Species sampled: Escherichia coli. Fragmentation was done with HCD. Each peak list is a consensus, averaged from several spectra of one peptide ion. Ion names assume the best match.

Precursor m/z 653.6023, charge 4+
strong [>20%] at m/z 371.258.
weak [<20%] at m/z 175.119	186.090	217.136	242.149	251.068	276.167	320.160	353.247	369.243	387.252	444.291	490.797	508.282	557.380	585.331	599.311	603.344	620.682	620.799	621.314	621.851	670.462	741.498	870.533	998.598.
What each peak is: 175.119 y1, 444.291 y4, 557.380 y5, 670.462 y6, 741.498 y7, 371.258 y7^2+, 870.533 y8, 998.598 y9, 490.797 y9-H2O^2+, 369.243 int. ALLA
Shortlist:
  LAKAPTDGEQDRALM(ox)QEALLAVVR, 90%
Modified residues: oxidation on M15; Formula: C111H191N33O37S; Intensity explained: 68%; Backbone bonds with an ion: 7 of 23; Order not shown by the fragments: L1-M15, A21-V23